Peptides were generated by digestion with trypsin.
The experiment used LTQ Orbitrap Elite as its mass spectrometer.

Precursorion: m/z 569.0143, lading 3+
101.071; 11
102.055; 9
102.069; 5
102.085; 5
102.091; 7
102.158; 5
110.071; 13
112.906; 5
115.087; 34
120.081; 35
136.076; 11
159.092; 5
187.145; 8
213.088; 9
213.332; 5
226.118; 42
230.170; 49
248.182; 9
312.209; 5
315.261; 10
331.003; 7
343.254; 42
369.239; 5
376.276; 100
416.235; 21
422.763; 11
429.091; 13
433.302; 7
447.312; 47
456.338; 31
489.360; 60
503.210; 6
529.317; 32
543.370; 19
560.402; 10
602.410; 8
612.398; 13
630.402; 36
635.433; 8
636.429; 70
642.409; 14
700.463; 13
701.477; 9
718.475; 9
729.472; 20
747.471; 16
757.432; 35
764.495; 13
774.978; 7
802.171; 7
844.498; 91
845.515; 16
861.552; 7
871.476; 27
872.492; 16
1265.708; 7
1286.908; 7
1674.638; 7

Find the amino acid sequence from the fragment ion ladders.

The precursor sits at m/z 569.0143 with charge 3+, so the neutral mass is 1704.021 Da.

The y series is read from the C-terminus and starts from water plus a proton (19.018):
y1 376.276: +357.258 = K(+229.16)
y2 489.360: +113.084 = L/I
y3 636.429: +147.069 = F
The last y ion falls 1068.60 short of MH+, which corresponds to an unresolved gap

Here is the b series, read from the N-terminus and starting from a proton (1.007):
b1 343.254: +342.247 = L/I with the terminal +229.16
b2 456.338: +113.084 = L/I
b3 543.370: +87.032 = S
b4 630.402: +87.032 = S
b5 729.472: +99.070 = V
b6 844.498: +115.026 = D

Joining the ladders at b 844.498 and y 636.429: 225.11 = maybe P + Q; order not shown

The steps fix (+229.16)-LLSSVD<225.11>FLK(+229.16), where a mass stands for residues that they leave open. Read L as L or I.

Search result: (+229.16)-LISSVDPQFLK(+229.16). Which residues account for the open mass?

225.11: PQ, 225.111 by calculation
The peptide's calculated mass is 1704.023 Da.

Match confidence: confident
Ions assigned: y1 376.276, y2 489.360, y3 636.429, b1 343.254, b2 456.338, b3 543.370, b4 630.402, b5 729.472, b6 844.498, y5-NH3++ 422.763, y7-H2O++ 529.317, b4-H2O 612.398, a1 315.261, a4 602.410, a5 701.477, internal DP 213.088, internal PQ 226.118, imm(Q) 101.071, imm(F) 120.081, tag ion 230.170